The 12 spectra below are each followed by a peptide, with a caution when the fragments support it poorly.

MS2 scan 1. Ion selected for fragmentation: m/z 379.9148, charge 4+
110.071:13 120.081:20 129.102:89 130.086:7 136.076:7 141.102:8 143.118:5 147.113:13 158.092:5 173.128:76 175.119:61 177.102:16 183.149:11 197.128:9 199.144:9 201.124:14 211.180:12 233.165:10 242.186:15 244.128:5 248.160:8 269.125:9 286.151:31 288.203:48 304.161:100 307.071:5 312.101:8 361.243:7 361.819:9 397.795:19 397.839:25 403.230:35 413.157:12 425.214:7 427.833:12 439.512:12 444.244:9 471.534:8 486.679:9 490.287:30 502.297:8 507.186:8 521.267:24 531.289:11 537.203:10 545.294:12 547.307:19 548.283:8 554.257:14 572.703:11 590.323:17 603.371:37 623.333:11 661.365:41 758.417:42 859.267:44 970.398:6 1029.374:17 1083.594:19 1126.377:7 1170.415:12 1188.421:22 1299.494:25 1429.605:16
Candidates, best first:
#1 SIKDTIC[Carbamidomethyl]NQDER with a calcium ion in place of two protons (+37.947 Da); the site is not settled (good)
Labelled peaks:
y1+	175.119
y2+	304.161
y6+	859.267
y7++	486.679
y8++	537.203
y9+	1188.421
y10+++	439.512
y11+	1429.605
b2+	201.124
b4+	444.244
b5+	545.294
y1-NH3+	158.092
y2-H2O+	286.151
y9-H2O+	1170.415
y10-NH3+	1299.494
a2+	173.128

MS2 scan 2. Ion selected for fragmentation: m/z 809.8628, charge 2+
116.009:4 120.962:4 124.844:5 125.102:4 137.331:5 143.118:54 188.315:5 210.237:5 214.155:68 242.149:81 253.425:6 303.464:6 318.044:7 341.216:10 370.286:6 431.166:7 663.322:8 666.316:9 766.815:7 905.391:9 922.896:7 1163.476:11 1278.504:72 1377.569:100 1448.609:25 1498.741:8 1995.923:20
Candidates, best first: not identified

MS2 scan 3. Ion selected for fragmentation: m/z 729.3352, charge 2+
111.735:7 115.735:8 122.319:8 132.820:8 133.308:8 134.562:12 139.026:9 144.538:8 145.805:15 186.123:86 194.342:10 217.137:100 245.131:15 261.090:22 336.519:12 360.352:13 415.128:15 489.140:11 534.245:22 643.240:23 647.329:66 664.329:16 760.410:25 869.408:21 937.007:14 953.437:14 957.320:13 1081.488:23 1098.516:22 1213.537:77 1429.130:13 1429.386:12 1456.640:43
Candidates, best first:
#1 MLDQTLLDLNEM, carrying a sodium ion in place of a proton (+21.982 Da) at an undetermined site (tentative)
Labelled peaks:
y3+	415.128
y5+	643.240
y7+	869.408
y9+	1098.516
y10+	1213.537
b2+	245.131
y8-NH3+	953.437
y9-NH3+	1081.488
a2+	217.137

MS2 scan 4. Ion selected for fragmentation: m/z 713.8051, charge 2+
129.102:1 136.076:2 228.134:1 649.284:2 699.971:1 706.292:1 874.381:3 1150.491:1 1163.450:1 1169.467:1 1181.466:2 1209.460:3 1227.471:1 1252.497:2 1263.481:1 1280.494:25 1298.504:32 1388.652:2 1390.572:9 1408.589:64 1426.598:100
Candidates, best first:
#1 EFFEIMPNYAK plus a calcium ion in place of two protons (+37.947 Da), site not determined (tentative)
Labelled peaks:
y9+	1150.491
y10++	649.284
b9+	1209.460
b10+	1280.494
y1-H2O+	129.102
b10-NH3+	1263.481
a9+	1181.466
a10+	1252.497
p+	1426.598
Y immonium	136.076

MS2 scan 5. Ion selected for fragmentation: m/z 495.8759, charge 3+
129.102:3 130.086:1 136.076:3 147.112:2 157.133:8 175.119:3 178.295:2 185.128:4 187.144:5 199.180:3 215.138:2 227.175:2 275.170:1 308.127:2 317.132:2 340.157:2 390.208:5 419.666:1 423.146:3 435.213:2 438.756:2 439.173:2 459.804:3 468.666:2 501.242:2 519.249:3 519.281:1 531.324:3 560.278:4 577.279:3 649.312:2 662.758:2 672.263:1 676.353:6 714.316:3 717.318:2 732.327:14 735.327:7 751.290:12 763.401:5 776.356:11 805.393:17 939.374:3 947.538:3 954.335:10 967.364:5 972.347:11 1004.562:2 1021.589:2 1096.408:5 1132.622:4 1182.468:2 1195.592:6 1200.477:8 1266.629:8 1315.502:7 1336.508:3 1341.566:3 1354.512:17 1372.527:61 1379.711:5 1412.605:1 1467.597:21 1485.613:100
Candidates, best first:
#1 LGDLQADSEESQR, carrying a calcium ion in place of two protons (+37.947 Da) at an undetermined site (good)
Labelled peaks:
y1+	175.119
y3+	390.208
y4+	519.249
y6+	735.327
y10+	1200.477
y11+	1315.502
y11+++	439.173
y12+	1372.527
b7+	751.290
b9+	967.364
b10+	1096.408
y4-H2O+	501.242
y6-H2O+	717.318
y10-H2O+	1182.468
y12-H2O+	1354.512
a9+	939.374
p+	1485.613

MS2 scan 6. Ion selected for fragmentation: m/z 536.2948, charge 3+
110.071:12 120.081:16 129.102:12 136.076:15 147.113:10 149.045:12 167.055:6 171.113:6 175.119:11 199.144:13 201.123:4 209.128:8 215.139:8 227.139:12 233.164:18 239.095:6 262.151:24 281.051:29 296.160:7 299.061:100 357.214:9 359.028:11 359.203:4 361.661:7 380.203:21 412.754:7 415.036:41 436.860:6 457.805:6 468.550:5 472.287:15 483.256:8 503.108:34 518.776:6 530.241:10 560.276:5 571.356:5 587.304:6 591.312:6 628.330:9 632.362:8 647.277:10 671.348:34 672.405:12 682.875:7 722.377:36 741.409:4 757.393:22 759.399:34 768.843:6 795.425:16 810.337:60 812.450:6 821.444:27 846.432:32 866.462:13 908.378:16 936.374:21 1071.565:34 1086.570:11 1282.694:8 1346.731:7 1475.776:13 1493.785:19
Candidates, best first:
#1 LEEK[Carbamidomethyl]ALAYDKLEK (tentative)
#2 LEE[Carbamidomethyl]KALAYDKLEK (speculative)
#3 [Carbamidomethyl]-LEEKALAYDKLEK (speculative)
Labelled peaks for the first candidate:
y1+	147.113
y5+	632.362
y6+	795.425
y7+	866.462
y11++	682.875
y12+	1493.785
b5+	628.330
b6+	741.409
b7+	812.450
y1-H2O+	129.102
y11-H2O+	1346.731
y12-H2O+	1475.776
b12-NH3++	722.377
a2+	215.139
Y immonium	136.076

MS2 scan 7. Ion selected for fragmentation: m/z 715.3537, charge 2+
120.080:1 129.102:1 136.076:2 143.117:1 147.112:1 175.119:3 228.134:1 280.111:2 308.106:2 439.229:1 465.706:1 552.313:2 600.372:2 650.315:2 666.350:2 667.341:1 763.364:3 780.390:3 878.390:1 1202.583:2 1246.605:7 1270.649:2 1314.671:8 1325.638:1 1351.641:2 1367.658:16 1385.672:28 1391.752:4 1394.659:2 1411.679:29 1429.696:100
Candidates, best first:
#1 DIIVIGNDITYR + a calcium ion in place of two protons (+37.947 Da) (site open) (tentative)
Labelled peaks:
y1+	175.119
y3+	439.229
y4+	552.313
y5+	667.341
b7+	763.364
b8+	878.390
y5-NH3+	650.315
p+	1429.696
Y immonium	136.076

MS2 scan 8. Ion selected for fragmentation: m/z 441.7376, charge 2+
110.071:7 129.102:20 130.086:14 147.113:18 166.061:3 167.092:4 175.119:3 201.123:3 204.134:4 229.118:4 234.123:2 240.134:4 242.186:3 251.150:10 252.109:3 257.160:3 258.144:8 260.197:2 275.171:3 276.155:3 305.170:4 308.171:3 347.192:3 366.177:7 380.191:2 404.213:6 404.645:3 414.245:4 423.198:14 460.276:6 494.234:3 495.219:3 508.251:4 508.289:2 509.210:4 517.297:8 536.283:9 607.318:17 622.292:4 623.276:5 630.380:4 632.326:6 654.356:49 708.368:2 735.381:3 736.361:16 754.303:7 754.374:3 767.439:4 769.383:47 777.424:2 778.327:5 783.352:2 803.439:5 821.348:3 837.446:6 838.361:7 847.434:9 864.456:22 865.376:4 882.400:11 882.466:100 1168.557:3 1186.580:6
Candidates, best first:
#1 LDH[Carbamidomethyl]LAEK (fair)
Labelled peaks:
y1+	147.113
y2+	276.155
y3+	347.192
y4+	460.276
y5+	654.356
y6+	769.383
b2+	229.118
b3+	423.198
b4+	536.283
b5+	607.318
b6+	736.361
y1-H2O+	129.102
y1-NH3+	130.086
y2-H2O+	258.144
a2+	201.123
a4+	508.289
a6+	708.368
p+	882.466
int(DH[Carbamidomethyl]LA)	494.234
int(H[Carbamidomethyl]LAE)	508.251
H immonium	110.071

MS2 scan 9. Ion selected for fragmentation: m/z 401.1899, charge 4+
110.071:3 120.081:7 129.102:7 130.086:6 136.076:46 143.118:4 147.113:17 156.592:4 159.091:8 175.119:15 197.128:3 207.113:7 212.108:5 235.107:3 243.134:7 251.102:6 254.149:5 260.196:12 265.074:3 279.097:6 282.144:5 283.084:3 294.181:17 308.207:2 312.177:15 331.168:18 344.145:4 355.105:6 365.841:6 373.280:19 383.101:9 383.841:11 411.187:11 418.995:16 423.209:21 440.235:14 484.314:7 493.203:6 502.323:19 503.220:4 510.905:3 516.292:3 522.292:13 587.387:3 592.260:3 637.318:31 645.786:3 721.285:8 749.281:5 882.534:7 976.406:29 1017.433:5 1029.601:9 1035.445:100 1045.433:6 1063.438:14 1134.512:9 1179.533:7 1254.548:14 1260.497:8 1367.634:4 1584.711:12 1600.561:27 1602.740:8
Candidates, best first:
#1 AYIAYELNSVQHR and a calcium ion in place of two protons (+37.947 Da), position not fixed by the fragments (good)
Labelled peaks:
y1+	175.119
y2+	312.177
y2++	156.592
y3+	440.235
y9++	592.260
y10+	1254.548
y11+	1367.634
y12+++	510.905
b2+	235.107
b6+	749.281
b8+	976.406
b9+	1063.438
y3-NH3+	423.209
y3-NH3++	212.108
b9-H2O+	1045.433
a2+	207.113
a6+	721.285
a9+	1035.445
H immonium	110.071
Y immonium	136.076

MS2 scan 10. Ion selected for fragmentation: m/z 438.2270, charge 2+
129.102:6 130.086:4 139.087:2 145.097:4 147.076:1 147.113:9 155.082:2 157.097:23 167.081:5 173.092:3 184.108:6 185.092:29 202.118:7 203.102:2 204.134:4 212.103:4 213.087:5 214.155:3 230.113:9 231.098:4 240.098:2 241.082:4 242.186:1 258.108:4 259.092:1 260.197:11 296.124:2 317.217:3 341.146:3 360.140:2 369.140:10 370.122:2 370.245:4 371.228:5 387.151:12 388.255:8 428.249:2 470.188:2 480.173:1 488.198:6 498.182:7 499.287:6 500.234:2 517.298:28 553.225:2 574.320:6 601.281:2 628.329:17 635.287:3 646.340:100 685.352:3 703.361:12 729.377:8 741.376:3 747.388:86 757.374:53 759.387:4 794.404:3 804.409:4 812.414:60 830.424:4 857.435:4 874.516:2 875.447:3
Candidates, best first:
#1 [Carbamidomethyl]-ATEEQLK (fair)
Labelled peaks:
y1+	147.113
y2+	260.197
y3+	388.255
y4+	517.298
y5+	646.340
y6+	747.388
b2+	230.113
b4+	488.198
y1-H2O+	129.102
y1-NH3+	130.086
y2-H2O+	242.186
y3-H2O+	370.245
y3-NH3+	371.228
y4-H2O+	499.287
y5-H2O+	628.329
y6-H2O+	729.377
b2-H2O+	212.103
b3-H2O+	341.146
b4-H2O+	470.188
a2+	202.118
p+	875.447
int(TE-CO)	203.102
int(TE-H2O)	213.087
int(TE)	231.098
int(EQ-H2O)	240.098
int(EE-H2O)	241.082
int(EQ)	258.108
int(EE)	259.092
int(TEE)	360.140
int(EEQ-H2O)	369.140
int(EEQ)	387.151
int(EEQL)	500.234

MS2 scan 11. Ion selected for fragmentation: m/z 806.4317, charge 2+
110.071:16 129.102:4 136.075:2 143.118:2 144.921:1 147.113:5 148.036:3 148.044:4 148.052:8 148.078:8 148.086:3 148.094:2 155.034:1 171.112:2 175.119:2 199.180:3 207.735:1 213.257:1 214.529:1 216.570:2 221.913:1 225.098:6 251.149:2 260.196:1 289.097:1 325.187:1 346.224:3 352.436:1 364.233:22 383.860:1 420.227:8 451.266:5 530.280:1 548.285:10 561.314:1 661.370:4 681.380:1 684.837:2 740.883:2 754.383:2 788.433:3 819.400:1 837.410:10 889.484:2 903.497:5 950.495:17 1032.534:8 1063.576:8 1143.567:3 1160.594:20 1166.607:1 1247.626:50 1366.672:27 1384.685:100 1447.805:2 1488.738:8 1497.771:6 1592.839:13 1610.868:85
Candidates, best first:
#1 LIHSQEELIQC[Carbamidomethyl]LK via the M+1 peak (firm)
Mods: carbamidomethylation on C11 | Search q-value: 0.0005
Labelled peaks:
y1+	147.113
y2+	260.196
y3+	420.227
y4+	548.285
y5+	661.370
y7+	903.497
y8+	1032.534
y9+	1160.594
y10+	1247.626
y11+	1384.685
y12+	1497.771
b3+	364.233
b4+	451.266
b7+	837.410
b8+	950.495
b9+	1063.576
y1-H2O+	129.102
y9-NH3+	1143.567
y11-H2O+	1366.672
b3-H2O+	346.224
b5-H2O+	561.314
b7-H2O+	819.400
a2+	199.180
int(HS)	225.098
int(IH)	251.149
int(QC[Carbamidomethyl])	289.097
H immonium	110.071

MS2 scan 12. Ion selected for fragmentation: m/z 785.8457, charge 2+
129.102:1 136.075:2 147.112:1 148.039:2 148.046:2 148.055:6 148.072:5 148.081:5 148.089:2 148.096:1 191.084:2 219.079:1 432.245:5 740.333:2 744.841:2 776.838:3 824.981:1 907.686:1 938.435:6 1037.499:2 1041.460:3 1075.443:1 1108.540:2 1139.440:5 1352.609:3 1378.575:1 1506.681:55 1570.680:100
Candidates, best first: no peptide assigned

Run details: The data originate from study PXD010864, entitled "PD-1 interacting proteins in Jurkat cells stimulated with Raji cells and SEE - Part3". The sample material stems from Homo sapiens. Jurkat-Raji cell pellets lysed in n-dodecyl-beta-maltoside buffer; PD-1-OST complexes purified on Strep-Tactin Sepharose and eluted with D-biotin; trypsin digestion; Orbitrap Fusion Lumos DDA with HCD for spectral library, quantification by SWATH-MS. Proteolysis was carried out with trypsin. Recorded on Orbitrap Fusion Lumos. Fragments with a clear isotope pattern were recalculated as singly charged ions.